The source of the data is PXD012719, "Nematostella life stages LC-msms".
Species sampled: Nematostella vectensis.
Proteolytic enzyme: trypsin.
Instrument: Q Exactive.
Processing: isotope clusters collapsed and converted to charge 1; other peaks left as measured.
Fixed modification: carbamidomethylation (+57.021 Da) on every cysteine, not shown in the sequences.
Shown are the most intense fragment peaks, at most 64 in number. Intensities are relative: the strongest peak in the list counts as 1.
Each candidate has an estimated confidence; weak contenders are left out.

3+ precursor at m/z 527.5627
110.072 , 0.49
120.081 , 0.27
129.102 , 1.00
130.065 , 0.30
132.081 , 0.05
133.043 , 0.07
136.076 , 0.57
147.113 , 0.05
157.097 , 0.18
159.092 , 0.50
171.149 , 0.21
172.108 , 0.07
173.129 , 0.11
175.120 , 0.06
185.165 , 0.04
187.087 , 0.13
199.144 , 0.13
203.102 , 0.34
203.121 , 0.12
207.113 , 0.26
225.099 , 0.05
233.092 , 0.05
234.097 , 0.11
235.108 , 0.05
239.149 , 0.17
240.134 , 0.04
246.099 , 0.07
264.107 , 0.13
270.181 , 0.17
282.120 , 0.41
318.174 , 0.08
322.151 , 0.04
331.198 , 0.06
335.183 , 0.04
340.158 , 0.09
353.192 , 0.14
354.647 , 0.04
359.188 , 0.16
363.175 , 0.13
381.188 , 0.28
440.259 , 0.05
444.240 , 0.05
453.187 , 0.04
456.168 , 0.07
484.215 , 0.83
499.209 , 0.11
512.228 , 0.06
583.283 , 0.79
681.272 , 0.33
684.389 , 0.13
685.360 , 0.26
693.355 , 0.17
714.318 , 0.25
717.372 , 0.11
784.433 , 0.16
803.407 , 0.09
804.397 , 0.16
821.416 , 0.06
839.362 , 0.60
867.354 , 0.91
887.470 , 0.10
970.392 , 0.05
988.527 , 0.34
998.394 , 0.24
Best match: CGTHAPGWMVGSHPS
Confidence: 99%
PTMs: only the fixed ones; Elemental formula: C67H97N21O20S2; Precursor error: +0.2 ppm; Explained intensity: 49%; Cleavages seen: 8 of 14; Specificity: one end was not made by the enzyme; Order not shown by the fragments: C1-H4, P6-G7, G11-S12, P14-S15
Fragment matches: 203.102 y2, 340.158 y3, 484.215 y5, 583.283 y6, 714.318 y7, 456.168 b4, 264.107 b5++, 681.272 b7, 867.354 b8, 998.394 b9, 322.151 y3-H2O, 133.043 a1, 839.362 a8, 282.120 int. GSH, 363.175 int. HAPG, 381.188 int. VGSH, 110.072 immonium H, 159.092 immonium W